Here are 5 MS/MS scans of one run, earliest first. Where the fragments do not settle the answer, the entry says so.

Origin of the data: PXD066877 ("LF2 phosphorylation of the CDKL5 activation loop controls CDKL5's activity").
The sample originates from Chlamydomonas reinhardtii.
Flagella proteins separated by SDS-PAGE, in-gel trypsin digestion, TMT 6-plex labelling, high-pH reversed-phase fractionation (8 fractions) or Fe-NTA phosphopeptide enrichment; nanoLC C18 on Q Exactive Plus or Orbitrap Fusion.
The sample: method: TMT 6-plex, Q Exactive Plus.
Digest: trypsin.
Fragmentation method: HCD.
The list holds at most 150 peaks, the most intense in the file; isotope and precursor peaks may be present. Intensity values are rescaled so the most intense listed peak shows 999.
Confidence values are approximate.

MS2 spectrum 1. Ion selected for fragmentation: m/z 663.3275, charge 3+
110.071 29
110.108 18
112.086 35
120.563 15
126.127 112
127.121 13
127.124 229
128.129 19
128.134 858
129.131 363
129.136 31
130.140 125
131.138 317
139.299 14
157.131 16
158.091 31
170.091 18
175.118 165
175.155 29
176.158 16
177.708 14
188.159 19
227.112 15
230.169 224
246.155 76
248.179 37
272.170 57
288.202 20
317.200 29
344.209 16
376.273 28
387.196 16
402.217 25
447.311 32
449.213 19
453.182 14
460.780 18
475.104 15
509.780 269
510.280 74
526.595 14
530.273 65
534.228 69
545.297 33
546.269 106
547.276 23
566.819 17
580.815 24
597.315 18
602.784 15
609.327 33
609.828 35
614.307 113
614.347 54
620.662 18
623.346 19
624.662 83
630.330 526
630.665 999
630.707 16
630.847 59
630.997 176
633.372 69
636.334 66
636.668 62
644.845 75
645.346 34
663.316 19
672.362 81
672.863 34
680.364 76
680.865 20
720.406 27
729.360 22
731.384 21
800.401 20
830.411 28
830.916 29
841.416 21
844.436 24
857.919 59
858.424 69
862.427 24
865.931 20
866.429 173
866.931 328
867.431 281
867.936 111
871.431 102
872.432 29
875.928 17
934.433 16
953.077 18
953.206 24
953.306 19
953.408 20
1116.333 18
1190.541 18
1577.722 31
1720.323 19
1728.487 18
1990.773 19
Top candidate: [TMT6plex]-SGGDK[TMT6plex]DAAGAAT[Phospho]GGSAR with an M+1 precursor (prob. 75%) / [TMT6plex]-SGGDK[TMT6plex]DAAGAATGGS[Phospho]AR with an M+1 precursor (prob. 20%)
Peak labels (top candidate): 112.086: imm. R-NH3 | 126.127: reporter | 127.121: reporter | 127.124: reporter | 128.129: reporter | 128.134: reporter | 129.131: reporter | 129.136: reporter | 130.140: reporter | 131.138: reporter | 158.091: y1-NH3 | 175.118: y1 | 230.169: tag ion | 246.155: y2 | 317.200: b1 | 509.780: b6++ | 510.280: b6++ 13C | 545.297: b7++ | 546.269: b4 | 547.276: b4 13C | 580.815: b8++ | 609.327: b9++ | 609.828: b9++ 13C | 630.330: prec-H3PO4+++ | 630.665: prec-H3PO4+++ 13C | 630.997: prec-H3PO4+++ 13C2 | 636.334: b10-NH3++ | 644.845: b10++ | 645.346: b10++ 13C | 672.362: y13-H3PO4++ | 672.863: y13-H3PO4++ 13C | 680.364: b11++ | 680.865: b11++ 13C | 729.360: y9-H3PO4 | 800.401: y10-H3PO4 | 871.431: y11-H3PO4 | 872.432: y11-H3PO4 13C

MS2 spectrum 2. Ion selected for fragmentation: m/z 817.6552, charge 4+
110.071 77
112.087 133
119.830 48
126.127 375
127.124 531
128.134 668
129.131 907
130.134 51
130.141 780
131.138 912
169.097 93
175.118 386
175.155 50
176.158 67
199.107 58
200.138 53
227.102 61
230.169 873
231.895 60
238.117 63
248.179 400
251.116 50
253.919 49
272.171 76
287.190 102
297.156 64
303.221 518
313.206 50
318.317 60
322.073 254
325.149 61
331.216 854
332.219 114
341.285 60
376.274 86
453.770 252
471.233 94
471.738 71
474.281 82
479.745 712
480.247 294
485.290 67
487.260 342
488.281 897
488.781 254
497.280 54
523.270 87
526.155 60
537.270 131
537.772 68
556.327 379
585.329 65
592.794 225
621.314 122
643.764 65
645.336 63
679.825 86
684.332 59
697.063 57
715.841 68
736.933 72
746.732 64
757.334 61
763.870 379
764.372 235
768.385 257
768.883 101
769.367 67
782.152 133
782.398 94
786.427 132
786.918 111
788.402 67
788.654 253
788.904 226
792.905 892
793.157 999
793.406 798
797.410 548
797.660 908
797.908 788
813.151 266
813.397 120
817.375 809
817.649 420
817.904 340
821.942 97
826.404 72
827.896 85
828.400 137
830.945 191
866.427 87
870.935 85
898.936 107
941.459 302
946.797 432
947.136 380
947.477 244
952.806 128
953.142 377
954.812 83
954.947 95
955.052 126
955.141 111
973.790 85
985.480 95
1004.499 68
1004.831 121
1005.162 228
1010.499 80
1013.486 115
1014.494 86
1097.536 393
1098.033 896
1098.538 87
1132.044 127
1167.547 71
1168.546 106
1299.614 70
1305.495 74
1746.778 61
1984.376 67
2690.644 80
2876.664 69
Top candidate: [TMT6plex]-TPGAPPRS[Phospho]PAGTAAAGAPASSPEPSMRPGTGR with an M+1 precursor (prob. 90%)
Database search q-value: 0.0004
Peak labels: 112.087: imm. R-NH3 | 126.127: reporter | 127.124: reporter | 128.134: reporter | 129.131: reporter | 130.134: reporter | 130.141: reporter | 131.138: reporter | 169.097: int AP | 175.118: y1 | 199.107: int PE-CO | 227.102: int PE | 230.169: tag ion | 297.156: int AGAP | 303.221: a1 | 331.216: b1 | 332.219: b1 13C | 453.770: b7++ | 471.233: y9-NH3++ | 471.738: y9-NH3++ 13C | 479.745: y9++ | 480.247: y9++ 13C | 485.290: b3 | 487.260: y5 | 488.281: b8-H3PO4++ | 488.781: b8-H3PO4++ 13C | 537.270: b8++ | 537.772: b8++ 13C | 556.327: b4 | 592.794: y11++ | 621.314: b10++ | 679.825: y13++ | 763.870: y15++ | 764.372: y15++ 13C | 786.427: b16-H3PO4++ | 792.905: prec-H3PO4++++ | 793.157: prec-H3PO4++++ 13C | 793.406: prec-H3PO4++++ 13C2 | 813.151: prec-NH3++++ | 813.397: prec-NH3++++ 13C | 821.942: b17-H3PO4++ | 826.404: b16-H2O++ | 827.896: y17++ | 828.400: y17++ 13C | 870.935: b17++ | 898.936: y19++ | 941.459: y9-NH3 | 1013.486: y22++ | 1097.536: y24++ | 1098.033: y24++ 13C | 1098.538: y24++ 13C2 | 1132.044: y25-H3PO4++ | 1167.547: y11-NH3 | 1168.546: y11-NH3 13C

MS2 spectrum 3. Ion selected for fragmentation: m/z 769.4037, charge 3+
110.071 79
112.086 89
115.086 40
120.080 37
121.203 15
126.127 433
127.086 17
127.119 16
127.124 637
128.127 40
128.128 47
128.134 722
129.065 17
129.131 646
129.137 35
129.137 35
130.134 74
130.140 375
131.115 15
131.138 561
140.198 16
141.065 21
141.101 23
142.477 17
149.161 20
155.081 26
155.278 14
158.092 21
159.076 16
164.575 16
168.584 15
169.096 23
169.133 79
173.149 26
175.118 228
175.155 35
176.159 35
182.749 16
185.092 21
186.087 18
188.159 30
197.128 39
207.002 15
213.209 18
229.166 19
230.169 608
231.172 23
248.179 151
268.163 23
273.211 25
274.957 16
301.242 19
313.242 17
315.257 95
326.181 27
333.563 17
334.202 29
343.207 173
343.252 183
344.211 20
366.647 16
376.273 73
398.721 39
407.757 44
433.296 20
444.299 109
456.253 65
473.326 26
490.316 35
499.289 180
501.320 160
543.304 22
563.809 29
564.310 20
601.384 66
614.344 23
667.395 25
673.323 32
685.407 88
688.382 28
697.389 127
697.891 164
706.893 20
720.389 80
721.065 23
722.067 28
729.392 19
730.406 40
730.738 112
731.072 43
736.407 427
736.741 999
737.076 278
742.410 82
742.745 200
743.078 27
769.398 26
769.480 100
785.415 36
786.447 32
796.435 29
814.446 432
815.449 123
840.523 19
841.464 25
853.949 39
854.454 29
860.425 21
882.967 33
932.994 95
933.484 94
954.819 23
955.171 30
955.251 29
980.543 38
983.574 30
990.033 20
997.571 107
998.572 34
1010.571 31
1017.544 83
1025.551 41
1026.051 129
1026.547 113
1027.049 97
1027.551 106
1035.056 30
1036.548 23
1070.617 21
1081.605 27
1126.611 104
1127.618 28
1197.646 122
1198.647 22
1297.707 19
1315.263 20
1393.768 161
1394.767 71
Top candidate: [TMT6plex]-LTGPSEPVAEGGS[Phospho]NK[TMT6plex]PAR with an M+1 precursor (prob. 99%)
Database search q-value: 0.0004
Peak labels: 112.086: imm. R-NH3 | 126.127: reporter | 127.086: int GP-CO | 127.119: reporter | 127.124: reporter | 128.127: reporter | 128.128: reporter | 128.134: reporter | 129.131: reporter | 129.137: reporter | 129.137: reporter | 130.134: reporter | 130.140: reporter | 131.138: reporter | 141.065: int TG-H2O | 141.101: int PA-CO | 155.081: int GP | 158.092: y1-NH3 | 159.076: int TG | 169.096: int PA | 169.133: int PV-CO | 175.118: y1 | 185.092: int PS | 197.128: int PV | 230.169: tag ion | 231.172: tag ion 13C | 268.163: int PVA | 315.257: a1 | 326.181: y3-NH3 | 343.207: y3 | 343.252: b1 | 344.211: y3 13C | 407.757: y5++ | 444.299: b2 | 473.326: a3 | 499.289: y8-H3PO4++ | 501.320: b3 | 563.809: y9-H3PO4++ | 564.310: y9-H3PO4++ 13C | 667.395: b5-H2O | 685.407: b5 | 697.389: y12-H3PO4++ | 697.891: y12-H3PO4++ 13C | 736.407: prec-H3PO4+++ | 736.741: prec-H3PO4+++ 13C | 737.076: prec-H3PO4+++ 13C2 | 786.447: a6 | 796.435: b6-H2O | 814.446: b6 | 815.449: b6 13C | 853.949: y15-H3PO4++ | 854.454: y15-H3PO4++ 13C | 997.571: y8-H3PO4 | 998.572: y8-H3PO4 13C | 1010.571: b8 | 1081.605: b9 | 1126.611: y9-H3PO4 | 1127.618: y9-H3PO4 13C | 1197.646: y10-H3PO4 | 1198.647: y10-H3PO4 13C | 1393.768: y12-H3PO4 | 1394.767: y12-H3PO4 13C

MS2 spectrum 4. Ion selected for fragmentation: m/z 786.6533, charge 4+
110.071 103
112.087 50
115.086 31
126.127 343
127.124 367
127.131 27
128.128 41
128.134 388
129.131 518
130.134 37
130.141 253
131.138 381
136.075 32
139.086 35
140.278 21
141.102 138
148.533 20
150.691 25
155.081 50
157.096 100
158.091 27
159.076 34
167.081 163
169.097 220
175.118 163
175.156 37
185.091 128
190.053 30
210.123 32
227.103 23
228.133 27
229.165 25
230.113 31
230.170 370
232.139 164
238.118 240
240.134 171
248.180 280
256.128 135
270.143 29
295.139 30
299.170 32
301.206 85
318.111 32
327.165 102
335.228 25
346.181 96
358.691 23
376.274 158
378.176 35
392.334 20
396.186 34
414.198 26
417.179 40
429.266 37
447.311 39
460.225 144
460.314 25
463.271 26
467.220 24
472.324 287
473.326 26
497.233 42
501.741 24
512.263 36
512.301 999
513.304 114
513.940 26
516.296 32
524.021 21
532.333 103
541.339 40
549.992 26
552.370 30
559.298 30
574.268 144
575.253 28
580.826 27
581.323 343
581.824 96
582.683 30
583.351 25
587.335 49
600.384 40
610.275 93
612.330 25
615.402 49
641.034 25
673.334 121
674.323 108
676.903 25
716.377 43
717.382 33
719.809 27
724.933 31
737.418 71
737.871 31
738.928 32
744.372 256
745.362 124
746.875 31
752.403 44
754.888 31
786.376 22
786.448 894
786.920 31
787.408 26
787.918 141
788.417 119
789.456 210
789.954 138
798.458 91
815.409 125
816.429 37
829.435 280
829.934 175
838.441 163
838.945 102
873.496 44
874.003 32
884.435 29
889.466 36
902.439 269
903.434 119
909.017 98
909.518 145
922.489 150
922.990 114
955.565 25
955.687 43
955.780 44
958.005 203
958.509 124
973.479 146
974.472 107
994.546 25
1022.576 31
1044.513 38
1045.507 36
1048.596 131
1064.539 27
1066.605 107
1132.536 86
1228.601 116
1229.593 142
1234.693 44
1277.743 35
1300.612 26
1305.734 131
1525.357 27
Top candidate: [TMT6plex]-AQT[Phospho]PPK[TMT6plex]PSSAATPAAPSAASAAVNNNGR with an M+1 precursor (prob. 90%)
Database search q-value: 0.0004
Peak labels: 112.087: imm. R-NH3 | 126.127: reporter | 127.124: reporter | 127.131: reporter | 128.128: reporter | 128.134: reporter | 129.131: reporter | 130.134: reporter | 130.141: reporter | 131.138: reporter | 141.102: int PA-CO | 157.096: int PS-CO | 158.091: y1-NH3 | 159.076: int SA | 167.081: int PS-H2O | 169.097: int PA | 175.118: y1 | 185.091: int PS | 230.113: int SAA | 230.170: tag ion | 232.139: y2 | 238.118: int APS-H2O | 240.134: int PAA | 256.128: int APS | 270.143: int ATP | 301.206: b1 | 327.165: int AAPS | 346.181: y3 | 414.198: int PSSAA | 429.266: b2 | 460.225: y4 | 512.301: b3-H3PO4 | 513.304: b3-H3PO4 13C | 532.333: b6-H3PO4++ | 552.370: int PPK[TMT6plex] | 574.268: y5 | 581.323: b6++ | 581.824: b6++ 13C | 610.275: b3 | 673.334: y6 | 738.928: b11-H3PO4++ | 744.372: y7 | 752.403: b10++ | 789.456: b12-H3PO4++ | 789.954: b12-H3PO4++ 13C | 815.409: y8 | 829.435: b12-H2O++ | 829.934: b12-H2O++ 13C | 838.441: b12++ | 838.945: b12++ 13C | 873.496: b14-H3PO4++ | 874.003: b14-H3PO4++ 13C | 884.435: y9-H2O | 902.439: y9 | 909.017: b15-H3PO4++ | 909.518: b15-H3PO4++ 13C | 922.489: b14++ | 922.990: b14++ 13C | 958.005: b15++ | 958.509: b15++ 13C | 973.479: y10 | 1044.513: y11 | 1228.601: y13

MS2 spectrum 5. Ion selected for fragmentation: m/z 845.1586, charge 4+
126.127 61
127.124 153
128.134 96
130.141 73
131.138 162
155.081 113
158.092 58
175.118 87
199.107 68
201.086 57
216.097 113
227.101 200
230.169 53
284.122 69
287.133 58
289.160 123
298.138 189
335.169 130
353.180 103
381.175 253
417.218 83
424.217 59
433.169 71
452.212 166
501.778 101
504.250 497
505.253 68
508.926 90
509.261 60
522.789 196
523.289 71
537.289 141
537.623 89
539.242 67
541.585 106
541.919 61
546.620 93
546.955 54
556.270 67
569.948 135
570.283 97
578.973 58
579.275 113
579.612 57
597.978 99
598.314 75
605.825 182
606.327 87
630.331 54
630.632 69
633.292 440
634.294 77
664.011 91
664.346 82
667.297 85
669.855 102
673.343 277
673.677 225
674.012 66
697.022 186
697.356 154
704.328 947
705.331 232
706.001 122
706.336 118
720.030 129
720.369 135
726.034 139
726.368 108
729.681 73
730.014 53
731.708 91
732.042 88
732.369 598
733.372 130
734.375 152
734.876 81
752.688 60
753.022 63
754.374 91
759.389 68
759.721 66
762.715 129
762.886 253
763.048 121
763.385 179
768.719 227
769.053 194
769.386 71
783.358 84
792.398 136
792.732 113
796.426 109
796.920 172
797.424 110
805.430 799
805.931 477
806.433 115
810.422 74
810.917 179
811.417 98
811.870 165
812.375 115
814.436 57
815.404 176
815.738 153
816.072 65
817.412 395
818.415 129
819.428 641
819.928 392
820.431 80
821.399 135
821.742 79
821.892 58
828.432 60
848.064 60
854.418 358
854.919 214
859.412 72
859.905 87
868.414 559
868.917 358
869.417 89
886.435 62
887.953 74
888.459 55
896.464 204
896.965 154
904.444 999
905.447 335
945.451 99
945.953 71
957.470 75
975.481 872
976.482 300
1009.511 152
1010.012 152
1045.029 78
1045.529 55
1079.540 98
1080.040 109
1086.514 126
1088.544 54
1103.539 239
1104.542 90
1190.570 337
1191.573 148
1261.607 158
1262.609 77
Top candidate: [TMT6plex]-SSGVGDRRPS[Phospho]QEGLPGPEASQASLAESQGGR with an M+1 precursor (prob. 95%)
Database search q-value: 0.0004
Peak labels: 126.127: reporter | 127.124: reporter | 128.134: reporter | 130.141: reporter | 131.138: reporter | 155.081: int PG | 158.092: y1-NH3 | 175.118: y1 | 199.107: int PE-CO | 201.086: int EA | 216.097: int SQ | 227.101: int PE | 230.169: tag ion | 284.122: int GPE | 287.133: int ASQ | 289.160: y3 | 298.138: int PEA | 381.175: int PGPE | 417.218: y4 | 452.212: int PGPEA | 504.250: y5 | 505.253: y5 13C | 522.789: b8++ | 523.289: b8++ 13C | 539.242: int PGPEAS | 541.585: b13+++ | 541.919: b13+++ 13C | 579.275: b14+++ | 579.612: b14+++ 13C | 605.825: b10-H3PO4++ | 606.327: b10-H3PO4++ 13C | 630.632: b16+++ | 633.292: y6 | 634.294: y6 13C | 669.855: b11-H3PO4++ | 704.328: y7 | 705.331: y7 13C | 706.001: b18+++ | 706.336: b18+++ 13C | 729.681: b19+++ | 730.014: b19+++ 13C | 732.369: b6 | 733.372: b6 13C | 734.375: b12-H3PO4++ | 734.876: b12-H3PO4++ 13C | 762.886: b13-H3PO4++ | 763.385: b13-H3PO4++ 13C | 783.358: b12++ | 811.870: b13++ | 812.375: b13++ 13C | 817.412: y8 | 818.415: y8 13C | 819.428: b14-H3PO4++ | 819.928: b14-H3PO4++ 13C | 820.431: b14-H3PO4++ 13C2 | 859.412: b14-H2O++ | 859.905: b14-NH3++ | 868.414: b14++ | 868.917: b14++ 13C | 869.417: b14++ 13C2 | 886.435: y9-H2O | 896.464: b16-H3PO4++ | 896.965: b16-H3PO4++ 13C | 904.444: y9 | 905.447: y9 13C | 945.451: b16++ | 945.953: b16++ 13C | 957.470: y10-H2O | 975.481: y10 | 976.482: y10 13C | 1009.511: b18-H3PO4++ | 1010.012: b18-H3PO4++ 13C | 1045.029: b19-H3PO4++ | 1045.529: b19-H3PO4++ 13C | 1086.514: y11-NH3 | 1088.544: b20-H3PO4++ | 1103.539: y11 | 1104.542: y11 13C | 1190.570: y12 | 1191.573: y12 13C | 1261.607: y13 | 1262.609: y13 13C